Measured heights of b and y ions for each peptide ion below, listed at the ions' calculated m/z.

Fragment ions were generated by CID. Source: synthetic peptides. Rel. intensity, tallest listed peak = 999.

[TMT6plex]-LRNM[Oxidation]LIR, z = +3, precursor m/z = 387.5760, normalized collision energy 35
175.119	250	y1
288.203	250	y2
343.254	250	b1
493.805	999	b6++

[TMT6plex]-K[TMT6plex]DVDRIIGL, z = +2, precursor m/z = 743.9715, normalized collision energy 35
458.779	274	b4++
536.829	342	b5++
571.393	999	y5
587.428	137	b1
593.371	205	b6++
649.913	547	b7++
678.424	205	b8++
686.420	150	y6
702.455	944	b2
785.488	807	y7
801.523	41	b3
900.515	137	y8
916.550	944	b4

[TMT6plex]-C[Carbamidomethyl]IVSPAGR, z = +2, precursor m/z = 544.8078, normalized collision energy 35
175.119	220	y1
232.140	30	y2
244.135	20	y5++
303.178	20	y3
390.201	639	b1
400.230	250	y4
487.262	420	y5
503.285	509	b2
586.331	589	y6
602.353	679	b3
689.385	999	b4
699.415	649	y7
786.438	190	b5
857.475	380	b6
914.497	380	b7

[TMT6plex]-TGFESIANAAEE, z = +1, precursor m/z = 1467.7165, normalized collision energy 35
535.308	285	b3
664.350	690	b4
751.382	999	b5
864.466	833	b6
935.504	714	b7
1049.547	809	b8
1080.484	48	y10
1120.584	856	b9
1137.506	24	y11
1191.621	428	b10
1320.663	309	b11

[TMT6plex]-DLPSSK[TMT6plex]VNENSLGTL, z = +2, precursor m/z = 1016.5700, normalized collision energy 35
345.197	370	b1
458.281	300	b2
555.334	20	b3
593.366	100	b7++
642.366	80	b4
650.387	230	b8++
714.909	500	b9++
729.398	40	b5
771.930	859	b10++
787.933	50	y13++
815.446	939	b11++
844.475	40	y14++
847.416	20	y8
871.988	919	b12++
900.499	969	b13++
946.484	30	y9
951.023	999	b14++
1086.656	140	b6
1185.724	200	b7
1299.767	90	b8
1303.742	60	y10
1390.774	50	y11
1428.810	90	b9
1477.806	40	y12
1542.853	50	b10
1574.859	390	y13
1629.885	10	b11
1687.943	220	y14

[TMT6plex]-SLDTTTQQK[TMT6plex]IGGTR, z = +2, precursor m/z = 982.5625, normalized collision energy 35
317.202	70	b1
333.188	10	y3
390.210	70	y4
430.286	80	b2
494.809	10	y7++
503.294	60	y5
545.313	719	b3
609.362	20	y9++
646.361	80	b4
710.409	999	y11++
731.419	130	b9++
747.409	80	b5
767.923	90	y12++
787.961	110	b10++
816.472	50	b11++
824.465	80	y13++
844.983	30	b12++
848.456	50	b6
860.552	120	y6
895.507	210	b13++
988.610	50	y7
1104.573	60	b8
1116.669	90	y8
1217.716	140	y9
1318.764	140	y10
1419.812	619	y11
1461.831	70	b9
1534.839	120	y12
1574.915	70	b10
1631.937	30	b11
1647.923	60	y13
1688.958	10	b12
1790.006	90	b13

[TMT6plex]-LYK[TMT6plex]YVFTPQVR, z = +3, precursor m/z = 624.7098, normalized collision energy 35
274.187	20	y2
343.254	160	b1
432.291	260	b3++
499.299	180	y4
506.318	80	b2
513.823	709	b4++
563.357	999	b5++
600.346	120	y5
636.891	470	b6++
683.906	200	y9++
687.415	569	b7++
735.942	10	b8++
747.415	480	y6
765.438	380	y10++
799.971	340	b9++
846.483	160	y7
849.505	340	b10++
863.576	10	b3
1009.547	130	y8
1026.639	10	b4
1125.707	20	b5
1272.776	20	b6
1373.823	50	b7

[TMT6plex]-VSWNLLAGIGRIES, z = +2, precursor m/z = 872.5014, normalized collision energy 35
329.239	120	b1
416.271	80	b2
458.267	10	y9++
504.278	20	y4
561.299	110	y5
602.350	60	b3
664.870	30	y12++
674.383	60	y6
698.917	320	b11++
716.393	210	b4
731.405	210	y7
755.459	100	b12++
802.442	270	y8
819.980	999	b13++
829.477	599	b5
915.526	190	y9
942.561	300	b6
1013.598	210	b7
1028.610	100	y10
1070.620	190	b8
1142.653	160	y11
1183.704	120	b9
1240.725	40	b10
1328.732	130	y12
1396.826	20	b11
1415.764	450	y13

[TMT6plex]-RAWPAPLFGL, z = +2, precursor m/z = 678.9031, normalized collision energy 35
336.192	80	y3
386.271	50	b1
406.242	110	b5++
449.276	10	y4
454.769	350	b6++
457.308	30	b2
511.311	779	b7++
546.329	260	y5
584.845	999	b8++
613.356	450	b9++
617.366	30	y6
643.388	250	b3
714.419	90	y7
740.440	30	b4
811.478	480	b5
900.498	60	y8
1021.614	250	b7
1168.683	30	b8
1225.704	20	b9

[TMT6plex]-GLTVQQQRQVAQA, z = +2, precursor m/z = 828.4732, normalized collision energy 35
289.151	10	y3
388.219	30	y4
501.323	130	b3
528.781	10	y9++
570.838	80	b8++
600.392	180	b4
634.867	200	b9++
672.379	70	y6
684.401	380	b10++
685.381	140	y12++
719.920	480	b11++
728.450	240	b5
783.949	999	b12++
800.437	90	y7
856.509	80	b6
928.496	60	y8
984.568	70	b7
1056.554	170	y9
1140.669	20	b8
1155.623	100	y10
1268.727	40	b9
1367.796	30	b10
1438.833	40	b11

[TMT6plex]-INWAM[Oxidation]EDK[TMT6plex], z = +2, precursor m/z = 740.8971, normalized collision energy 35
343.254	220	b1
376.276	999	y1
457.297	160	b2
491.303	190	y2
569.774	10	y7++
620.345	100	y3
643.377	170	b3
714.414	150	b4
767.381	70	y4
838.418	140	y5
861.449	50	b5
990.492	100	b6
1024.497	130	y6
1105.519	609	b7
1138.540	220	y7

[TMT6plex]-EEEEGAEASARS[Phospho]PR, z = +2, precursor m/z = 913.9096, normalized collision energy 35
272.172	140	y2
359.213	160	b1
412.692	10	y7++
439.170	50	y3
488.255	210	b2
595.271	30	y4
617.298	360	b3
666.308	80	y5
694.828	100	b11++
734.807	50	y13++
746.341	559	b4
753.340	120	y6
778.327	80	b12++
803.362	80	b5
824.377	360	y7
826.854	110	b13++
874.399	999	b6
953.420	40	y8
1003.442	539	b7
1024.457	50	y9
1074.479	120	b8
1081.479	290	y10
1161.511	90	b9
1210.521	110	y11
1232.548	20	b10
1339.564	30	y12
1388.649	170	b11
1468.606	50	y13
1555.647	50	b12
1652.700	20	b13

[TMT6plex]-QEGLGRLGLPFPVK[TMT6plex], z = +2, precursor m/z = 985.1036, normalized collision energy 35
358.229	100	b1
376.276	480	y1
475.344	40	y2
487.271	160	b2
520.806	10	b8++
544.293	120	b3
572.397	929	y3
577.348	20	b9++
625.875	30	b10++
628.408	130	y9++
657.377	150	b4
699.409	90	b11++
713.461	40	y11++
714.398	80	b5
719.465	80	y4
741.972	839	y12++
747.935	90	b12++
797.469	300	b13++
806.493	260	y13++
816.518	999	y5
870.500	280	b6
929.602	190	y6